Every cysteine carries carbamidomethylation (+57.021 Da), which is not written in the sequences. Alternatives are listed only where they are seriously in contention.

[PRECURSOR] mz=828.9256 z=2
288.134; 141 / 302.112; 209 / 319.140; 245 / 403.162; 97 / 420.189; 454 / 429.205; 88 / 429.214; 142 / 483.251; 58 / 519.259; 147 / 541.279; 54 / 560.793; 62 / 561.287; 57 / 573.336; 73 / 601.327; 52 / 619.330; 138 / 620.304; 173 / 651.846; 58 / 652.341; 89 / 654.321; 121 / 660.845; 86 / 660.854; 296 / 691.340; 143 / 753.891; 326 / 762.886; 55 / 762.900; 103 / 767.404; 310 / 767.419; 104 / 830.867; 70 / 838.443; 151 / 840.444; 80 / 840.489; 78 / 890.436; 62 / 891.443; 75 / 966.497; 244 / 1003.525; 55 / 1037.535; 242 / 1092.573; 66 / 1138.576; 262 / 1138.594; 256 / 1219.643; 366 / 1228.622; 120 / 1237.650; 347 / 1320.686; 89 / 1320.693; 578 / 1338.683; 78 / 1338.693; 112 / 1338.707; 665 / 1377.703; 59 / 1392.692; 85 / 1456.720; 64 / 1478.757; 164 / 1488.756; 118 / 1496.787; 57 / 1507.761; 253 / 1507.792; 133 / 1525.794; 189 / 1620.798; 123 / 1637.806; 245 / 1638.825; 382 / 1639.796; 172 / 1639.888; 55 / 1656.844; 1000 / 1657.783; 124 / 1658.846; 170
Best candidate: KNADPQLAQATVTWN (99%)
PTMs: none
Elemental formula: C72H113N21O24
Monoisotopic mass: 1655.8267 Da
Matched intensity: 64%
Bonds covered: 10 of 14
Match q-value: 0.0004
Protein match: Uncharacterized protein (A0A6M4B9K2)
Residues: 121-135
Observed mass: 1655.837 Da
Peptide ends: one end was not made by the enzyme
Identified fragments: y2 (319.140); y3 (420.189); y4 (519.259); y5 (620.304); y6 (691.340); y8 (890.436); y9 (1003.525); y11 (1228.622); b4 (429.205); b6 (654.321); b7 (767.404); b8 (838.443); b9 (966.497); b10 (1037.535); b11 (1138.594); b12 (1237.650); b12++ (619.330); b13 (1338.707); b14++ (762.900); y2-NH3 (302.112); y3-NH3 (403.162); b11-H2O++ (560.793); b11-NH3++ (561.287); b12-H2O (1219.643); b13-H2O (1320.693); b13-H2O++ (660.845); b14-NH3 (1507.761); b14-H2O++ (753.891); p (1656.844); internal TW (288.134)

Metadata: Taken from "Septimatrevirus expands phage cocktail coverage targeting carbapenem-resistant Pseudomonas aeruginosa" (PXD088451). Proteins extracted in SDT buffer at 95°C, FASP digestion with trypsin, peptides extracted with formic acid/acetonitrile into PEG-preloaded vials; nanoLC (RSLC, 2-column, 108 min) DDA on timsTOF HT. Digestion was done with trypsin. Acquired on timsTOF HT.